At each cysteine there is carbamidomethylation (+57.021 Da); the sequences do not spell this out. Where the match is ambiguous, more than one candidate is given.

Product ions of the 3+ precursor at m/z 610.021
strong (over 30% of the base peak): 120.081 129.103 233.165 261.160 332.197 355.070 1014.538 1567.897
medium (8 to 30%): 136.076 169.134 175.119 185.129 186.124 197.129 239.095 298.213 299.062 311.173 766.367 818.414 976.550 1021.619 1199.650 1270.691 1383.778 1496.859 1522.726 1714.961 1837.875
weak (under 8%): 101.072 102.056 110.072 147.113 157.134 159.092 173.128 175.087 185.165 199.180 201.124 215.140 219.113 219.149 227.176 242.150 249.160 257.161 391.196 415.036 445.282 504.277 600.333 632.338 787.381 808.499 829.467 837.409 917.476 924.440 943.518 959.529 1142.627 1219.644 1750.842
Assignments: y1 (175.119) | y3 (391.196) | y4 (504.277) | y5 (632.338) | y6 (818.414) | y7 (917.476) | y8 (1014.538) | y9 (1142.627) | y10 (1199.650) | y10^2 (600.333) | y11 (1270.691) | y12 (1383.778) | y13 (1496.859) | y14 (1567.897) | y15 (1714.961) | b2 (261.160) | b3 (332.197) | b4 (445.282) | a2 (233.165) | internal AL-CO (157.134) | internal PV-CO (169.134) | internal LS-CO (173.128) | internal AL (185.129) | internal GK (186.124) | internal PV (197.129) | internal LL-CO (199.180) | internal LS (201.124) | internal FA (219.113) | internal LL (227.176) | internal QL (242.150) | internal AGK (257.161) | internal ALL (298.213) | imm Q (101.072) | imm E (102.056) | imm F (120.081) | imm W (159.092)
Leading candidate: IFALLAGKPVWQLSER
Probability: 0.99
Modified residues: none | Theoretical neutral mass: 1827.0407 Da | Source protein: Nuclear pore complex protein Nup98-Nup96 (NUP98, A0A8V0XI70) | Residues: 1395-1410 | Observed mass: 1827.041 Da | Order taken from the database: S14-E15

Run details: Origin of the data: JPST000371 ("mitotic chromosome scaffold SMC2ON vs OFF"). Organism: Gallus gallus. The sample: material: mitotic chromosome scaffold; silac mix: SMC2 on versus SMC2 off. Protease: trypsin. Spectra from LTQ Orbitrap Velos.